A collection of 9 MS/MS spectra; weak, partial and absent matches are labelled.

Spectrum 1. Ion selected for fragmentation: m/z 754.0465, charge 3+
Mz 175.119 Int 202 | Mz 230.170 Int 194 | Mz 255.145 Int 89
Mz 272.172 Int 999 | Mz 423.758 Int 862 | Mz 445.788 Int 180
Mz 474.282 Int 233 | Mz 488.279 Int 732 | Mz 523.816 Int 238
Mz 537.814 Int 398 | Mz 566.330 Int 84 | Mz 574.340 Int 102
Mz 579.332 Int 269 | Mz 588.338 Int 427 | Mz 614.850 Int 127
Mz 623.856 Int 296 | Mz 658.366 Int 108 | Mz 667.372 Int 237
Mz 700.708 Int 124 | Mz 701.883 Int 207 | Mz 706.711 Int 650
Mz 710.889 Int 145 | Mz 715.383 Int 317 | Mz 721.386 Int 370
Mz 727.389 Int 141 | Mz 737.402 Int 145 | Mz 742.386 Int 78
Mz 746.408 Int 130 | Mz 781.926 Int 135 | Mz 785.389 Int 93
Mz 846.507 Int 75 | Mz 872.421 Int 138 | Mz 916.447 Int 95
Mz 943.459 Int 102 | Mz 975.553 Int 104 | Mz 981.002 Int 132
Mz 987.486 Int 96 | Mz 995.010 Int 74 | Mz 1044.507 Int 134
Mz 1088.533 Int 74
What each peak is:
175.12,y1 +R
272.17,y2 +P
846.51,b4
423.76,b4++
975.55,b5 +E
488.28,b5++
537.81,b6++ +V
588.34,b7++ +T
623.86,b8++ +A
667.37,b9++ +S
710.89,b10++ +S
746.41,b11++ +A
781.93,b12++ +A
255.15,y2-NH3
742.39,y8-H3PO4
916.45,y10-H3PO4
987.49,y11-H3PO4
1088.53,y12-H3PO4
579.33,b7-H2O++
614.85,b8-H2O++
658.37,b9-H2O++
701.88,b10-H2O++
737.40,b11-H2O++
721.39,prec-H3PO4+++
230.17,whole tag
Proposed sequence: (tmt)-K(tmt)GSDEVTASSAATGTS(ph)PR (prob. 90%)
PTMs: a TMT 6/10/11-plex tag on the N-terminus, a TMT 6/10/11-plex tag on K1 and phosphorylation on S16
Precursor mass error: +1.2 ppm
Matched intensity: 71%
Bond coverage: 11 of 17
Source protein: Calpastatin (Cast, P27321)

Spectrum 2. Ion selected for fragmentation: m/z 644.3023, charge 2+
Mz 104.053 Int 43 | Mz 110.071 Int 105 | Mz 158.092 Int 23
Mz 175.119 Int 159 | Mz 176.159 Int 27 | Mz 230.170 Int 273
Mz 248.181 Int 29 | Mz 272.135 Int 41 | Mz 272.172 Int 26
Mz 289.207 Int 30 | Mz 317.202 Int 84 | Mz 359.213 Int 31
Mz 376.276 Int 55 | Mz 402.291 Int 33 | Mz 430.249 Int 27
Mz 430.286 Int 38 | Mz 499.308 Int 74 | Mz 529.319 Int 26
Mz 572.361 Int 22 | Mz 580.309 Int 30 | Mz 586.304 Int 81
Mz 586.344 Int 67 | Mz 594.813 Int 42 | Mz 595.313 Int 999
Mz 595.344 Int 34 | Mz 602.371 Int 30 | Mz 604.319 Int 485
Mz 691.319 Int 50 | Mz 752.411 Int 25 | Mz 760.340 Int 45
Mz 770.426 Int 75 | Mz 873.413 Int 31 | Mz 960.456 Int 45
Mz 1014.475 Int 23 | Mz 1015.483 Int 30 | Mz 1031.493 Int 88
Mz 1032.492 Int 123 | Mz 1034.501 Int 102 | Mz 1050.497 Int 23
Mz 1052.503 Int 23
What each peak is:
175.12,y1 +R
691.32,y6
317.20,b1 +(tmt)-S
430.29,b2 +I
158.09,y1-NH3
272.14,y2-NH3
760.34,y7-H3PO4
873.41,y8-H3PO4
499.31,b3-H3PO4
586.34,b4-H3PO4
770.43,b6-H3PO4
289.21,a1
402.29,a2
595.31,prec-H3PO4++
104.05,M immonium
230.17,whole tag
Proposed sequence: (tmt)-SIS(ph)SPSMNR (prob. 98%)
PTMs: a TMT 6/10/11-plex tag on the N-terminus and phosphorylation on S3
Precursor mass error: +0.6 ppm
Matched intensity: 57%
Bond coverage: 4 of 8
Source protein: Kinesin family member 13B (Kif13b, A0ABK0LK29)

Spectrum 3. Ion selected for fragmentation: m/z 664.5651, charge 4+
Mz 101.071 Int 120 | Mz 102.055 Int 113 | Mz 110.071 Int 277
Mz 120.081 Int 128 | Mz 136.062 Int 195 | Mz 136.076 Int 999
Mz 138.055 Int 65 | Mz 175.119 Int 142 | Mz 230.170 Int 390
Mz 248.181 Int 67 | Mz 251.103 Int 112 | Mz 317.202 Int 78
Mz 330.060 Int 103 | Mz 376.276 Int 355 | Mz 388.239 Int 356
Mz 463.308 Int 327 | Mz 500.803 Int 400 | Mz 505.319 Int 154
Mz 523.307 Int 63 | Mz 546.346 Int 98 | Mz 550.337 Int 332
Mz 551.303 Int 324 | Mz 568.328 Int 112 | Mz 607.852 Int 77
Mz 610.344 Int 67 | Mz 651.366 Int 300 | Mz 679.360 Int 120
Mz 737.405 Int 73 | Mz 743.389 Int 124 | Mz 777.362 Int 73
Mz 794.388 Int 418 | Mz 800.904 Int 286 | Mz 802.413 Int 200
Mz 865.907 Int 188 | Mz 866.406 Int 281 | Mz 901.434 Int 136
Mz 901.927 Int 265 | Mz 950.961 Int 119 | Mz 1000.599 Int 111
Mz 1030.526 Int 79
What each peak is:
175.12,y1 +R
1000.60,y6
500.80,y6++
550.34,y7++ +V
607.85,y8++ +D
651.37,y9++ +S
317.20,b1 +(tmt)-S
388.24,b2 +A
551.30,b3 +Y
679.36,b4 +Q
794.39,b5 +D
743.39,y11-H3PO4++
800.90,y12-H3PO4++
777.36,b5-NH3
523.31,a3
101.07,Q immonium
102.06,E immonium
136.08,Y immonium
230.17,whole tag
Proposed sequence: (tmt)-SAYQDYDS(ph)DSDVPEELK(tmt)R (prob. 95%)
PTMs: a TMT 6/10/11-plex tag on the N-terminus, phosphorylation on S8 and a TMT 6/10/11-plex tag on K17
Precursor mass error: +6.0 ppm
Matched intensity: 59%
Bond coverage: 10 of 17

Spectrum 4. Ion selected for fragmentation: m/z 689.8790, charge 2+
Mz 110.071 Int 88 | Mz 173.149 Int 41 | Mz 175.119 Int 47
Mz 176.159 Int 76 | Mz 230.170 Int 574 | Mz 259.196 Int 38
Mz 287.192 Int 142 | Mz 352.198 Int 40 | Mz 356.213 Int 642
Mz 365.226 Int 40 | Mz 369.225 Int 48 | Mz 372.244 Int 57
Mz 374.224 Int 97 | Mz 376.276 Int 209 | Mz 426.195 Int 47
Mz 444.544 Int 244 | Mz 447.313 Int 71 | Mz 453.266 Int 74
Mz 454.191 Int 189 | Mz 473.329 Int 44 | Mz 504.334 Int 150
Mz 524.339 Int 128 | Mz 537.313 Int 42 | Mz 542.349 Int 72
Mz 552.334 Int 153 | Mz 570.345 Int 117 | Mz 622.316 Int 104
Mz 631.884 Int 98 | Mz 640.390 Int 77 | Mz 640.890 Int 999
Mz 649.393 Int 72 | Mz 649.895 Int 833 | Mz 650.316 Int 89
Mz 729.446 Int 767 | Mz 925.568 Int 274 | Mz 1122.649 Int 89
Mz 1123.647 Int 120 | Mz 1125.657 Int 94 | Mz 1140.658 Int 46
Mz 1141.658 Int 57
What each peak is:
376.28,y1 +K(tmt)
447.31,y2 +A
504.33,y3 +G
729.45,y5 +PQ
365.23,y5++
925.57,y7 +PV
287.19,b1 +(tmt)-G
454.19,b2 +S(ph)
650.32,b4 +PV
356.21,b2-H3PO4
453.27,b3-H3PO4
552.33,b4-H3PO4
649.39,b5-H3PO4
259.20,a1
426.20,a2
622.32,a4
640.89,prec-H3PO4++
230.17,whole tag
Proposed sequence: (tmt)-GS(ph)PVPQGAK(tmt) (prob. 99%)
PTMs: a TMT 6/10/11-plex tag on the N-terminus, phosphorylation on S2 and a TMT 6/10/11-plex tag on K9
Precursor mass error: +0.8 ppm
Matched intensity: 64%
Bond coverage: 6 of 8

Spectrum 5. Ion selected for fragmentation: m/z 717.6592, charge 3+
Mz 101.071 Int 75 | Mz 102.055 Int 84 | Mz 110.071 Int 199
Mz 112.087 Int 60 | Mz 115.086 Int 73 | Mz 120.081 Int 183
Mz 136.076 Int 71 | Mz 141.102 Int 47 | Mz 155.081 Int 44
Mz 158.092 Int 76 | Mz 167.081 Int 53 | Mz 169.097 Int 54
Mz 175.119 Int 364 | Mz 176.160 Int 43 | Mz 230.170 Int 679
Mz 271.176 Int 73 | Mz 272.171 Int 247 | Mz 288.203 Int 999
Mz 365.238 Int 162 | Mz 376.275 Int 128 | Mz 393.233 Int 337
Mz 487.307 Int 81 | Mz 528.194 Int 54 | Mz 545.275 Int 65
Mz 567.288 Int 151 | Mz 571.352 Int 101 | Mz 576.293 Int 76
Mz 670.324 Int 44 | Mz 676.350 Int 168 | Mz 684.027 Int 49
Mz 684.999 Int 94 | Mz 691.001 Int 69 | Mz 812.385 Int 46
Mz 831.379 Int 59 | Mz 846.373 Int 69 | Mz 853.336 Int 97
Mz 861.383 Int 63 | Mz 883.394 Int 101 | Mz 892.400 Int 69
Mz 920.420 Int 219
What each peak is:
175.12,y1 +R
288.20,y2 +L
393.23,b1 +(tmt)-Y
676.35,b4 +PAD
920.42,b6 +ED
158.09,y1-NH3
271.18,y2-NH3
567.29,y9-H3PO4++
883.39,b13-H3PO4++
365.24,a1
685.00,prec-H3PO4+++
141.10,int(PA-CO)
169.10,int(PA)
528.19,int(PADED)
101.07,Q immonium
102.06,E immonium
112.09,R-NH3 immonium
120.08,F immonium
136.08,Y immonium
230.17,whole tag
Proposed sequence: (tmt)-YPADEDFRTS(ph)QEDLR (prob. 60%); (tmt)-YPADEDFRT(ph)SQEDLR (prob. 30%)
These differ only in where the modification sits.

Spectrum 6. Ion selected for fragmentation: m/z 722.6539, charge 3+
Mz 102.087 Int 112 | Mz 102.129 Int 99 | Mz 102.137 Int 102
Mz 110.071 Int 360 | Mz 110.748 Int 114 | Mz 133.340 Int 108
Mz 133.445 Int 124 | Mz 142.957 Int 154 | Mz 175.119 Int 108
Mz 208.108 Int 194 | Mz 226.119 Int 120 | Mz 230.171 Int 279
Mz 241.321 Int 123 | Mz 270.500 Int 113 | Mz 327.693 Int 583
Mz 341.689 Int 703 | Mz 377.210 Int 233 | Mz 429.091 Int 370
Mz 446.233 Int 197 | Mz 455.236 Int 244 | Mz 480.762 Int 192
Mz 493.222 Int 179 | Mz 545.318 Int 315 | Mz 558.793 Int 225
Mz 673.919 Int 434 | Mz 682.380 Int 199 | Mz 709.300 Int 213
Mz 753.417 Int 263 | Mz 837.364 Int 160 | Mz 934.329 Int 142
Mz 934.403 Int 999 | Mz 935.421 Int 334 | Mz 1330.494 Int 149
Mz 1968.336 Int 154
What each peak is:
175.12,y1 +R
493.22,y4 +GTC(cam)
709.30,y6 +SE
837.36,y7 +Q
934.40,y8 +P
545.32,b3 +(tmt)-VES
682.38,b4 +H
341.69,b4++
753.42,b5 +A
377.21,b5++
455.24,b7-H3PO4++
226.12,int(PQ)
110.07,H immonium
230.17,whole tag
Proposed sequence: (tmt)-VESHASS(ph)PQPQSEGTC(cam)R (prob. 75%); (tmt)-VESHAS(ph)SPQPQSEGTC(cam)R (prob. 20%)
These differ only in where the modification sits.
Source protein: RCG45278, isoform CRA_a (Jcad, A6K9F8)

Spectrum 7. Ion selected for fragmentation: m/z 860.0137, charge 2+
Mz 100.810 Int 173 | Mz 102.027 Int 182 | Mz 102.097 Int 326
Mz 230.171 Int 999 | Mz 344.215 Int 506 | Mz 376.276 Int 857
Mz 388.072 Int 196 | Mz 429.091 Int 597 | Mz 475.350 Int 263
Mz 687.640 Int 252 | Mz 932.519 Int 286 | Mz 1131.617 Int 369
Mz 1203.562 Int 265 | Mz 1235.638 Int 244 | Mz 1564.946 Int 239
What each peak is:
376.28,y1 +K(tmt)
475.35,y2 +V
344.22,b1 +(tmt)-N
932.52,b6
1131.62,b8 +QA
Proposed sequence: (tmt)-NIFQEAQALVK(tmt) (prob. 99%)
PTMs: a TMT 6/10/11-plex tag on the N-terminus and a TMT 6/10/11-plex tag on K11
Precursor mass error: -0.2 ppm
Matched intensity: 40%
Bond coverage: 5 of 10
Source protein: BAG family molecular chaperone regulator 5 (Bag5, Q5QJC9)

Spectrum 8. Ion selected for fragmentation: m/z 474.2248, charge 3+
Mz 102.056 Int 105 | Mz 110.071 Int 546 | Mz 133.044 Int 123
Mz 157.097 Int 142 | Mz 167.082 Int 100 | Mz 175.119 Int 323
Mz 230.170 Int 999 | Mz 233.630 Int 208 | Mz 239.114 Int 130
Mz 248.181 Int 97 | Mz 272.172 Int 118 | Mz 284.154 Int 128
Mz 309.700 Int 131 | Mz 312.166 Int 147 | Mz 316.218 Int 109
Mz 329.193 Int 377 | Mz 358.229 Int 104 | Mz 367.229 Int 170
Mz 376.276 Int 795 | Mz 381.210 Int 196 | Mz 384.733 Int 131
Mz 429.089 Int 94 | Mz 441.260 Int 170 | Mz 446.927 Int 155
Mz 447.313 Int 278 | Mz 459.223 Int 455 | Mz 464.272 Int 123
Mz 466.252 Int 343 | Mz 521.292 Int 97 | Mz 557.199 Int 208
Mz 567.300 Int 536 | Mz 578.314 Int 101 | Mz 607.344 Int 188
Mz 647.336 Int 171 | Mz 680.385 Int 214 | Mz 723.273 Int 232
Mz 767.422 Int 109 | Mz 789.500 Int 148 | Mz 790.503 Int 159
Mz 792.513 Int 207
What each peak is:
175.12,y1 +R
272.17,y2 +P
329.19,y3 +G
466.25,y4 +H
233.63,y4++
567.30,y5 +T
284.15,y5++
680.39,y6 +I
767.42,y7 +S
557.20,b2 +(tmt)-S(ph)C(cam)
312.17,y3-NH3
459.22,b2-H3PO4
723.27,b4-H2O
239.11,int(TH)
110.07,H immonium
133.04,C(cam) immonium
230.17,whole tag
Proposed sequence: (tmt)-S(ph)C(cam)PSITHGPR (prob. 99%)
PTMs: a TMT 6/10/11-plex tag on the N-terminus, phosphorylation on S1 and carbamidomethylation on C2
Precursor mass error: -0.5 ppm
Matched intensity: 57%
Bond coverage: 8 of 9

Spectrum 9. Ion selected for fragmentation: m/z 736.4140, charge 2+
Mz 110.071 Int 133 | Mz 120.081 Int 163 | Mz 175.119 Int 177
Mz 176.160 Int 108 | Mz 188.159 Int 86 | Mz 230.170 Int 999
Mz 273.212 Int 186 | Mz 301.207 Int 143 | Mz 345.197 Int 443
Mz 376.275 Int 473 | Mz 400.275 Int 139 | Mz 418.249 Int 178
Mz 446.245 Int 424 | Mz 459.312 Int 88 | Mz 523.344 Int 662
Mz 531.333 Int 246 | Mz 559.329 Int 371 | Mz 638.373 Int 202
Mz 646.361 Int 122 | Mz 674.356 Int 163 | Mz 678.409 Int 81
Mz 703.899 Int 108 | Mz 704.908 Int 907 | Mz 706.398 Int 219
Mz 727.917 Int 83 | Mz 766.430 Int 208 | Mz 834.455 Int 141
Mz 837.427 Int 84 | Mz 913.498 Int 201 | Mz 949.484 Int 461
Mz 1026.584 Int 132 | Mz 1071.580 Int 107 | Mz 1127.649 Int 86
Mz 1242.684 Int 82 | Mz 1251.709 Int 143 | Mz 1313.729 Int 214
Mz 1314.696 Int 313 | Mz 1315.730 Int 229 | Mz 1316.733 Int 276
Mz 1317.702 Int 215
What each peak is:
376.28,y1 +K(tmt)
523.34,y2 +F
638.37,y3 +D
766.43,y4 +Q
913.50,y5 +F
1026.58,y6 +L
345.20,b1 +(tmt)-D
446.25,b2 +T
559.33,b3 +L
706.40,b4 +F
834.46,b5 +Q
949.48,b6 +D
418.25,a2
531.33,a3
120.08,F immonium
230.17,whole tag
Proposed sequence: (tmt)-DTLFQDFK(tmt) (prob. 99%)
PTMs: a TMT 6/10/11-plex tag on the N-terminus and a TMT 6/10/11-plex tag on K8
Precursor mass error: +0.7 ppm
Matched intensity: 56%
Bond coverage: 7 of 7
Source protein: Unconventional myosin-Id (Myo1d, Q63357)

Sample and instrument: In terms of species, the sample is from Rattus norvegicus. The study asks how glucose stimulation changes protein phosphorylation and kinase activity over time in insulin-secreting rat beta-cells. INS-1E cells were exposed to high glucose (16.7 mM) or kept at low glucose (2.5 mM) for 5, 30 and 60 min. Samples were TMT10plex-multiplexed, so each run holds several conditions, and both phospho-enriched and non-enriched fractions were analysed. For digestion, trypsin was used. Spectrometer: LTQ Orbitrap Elite.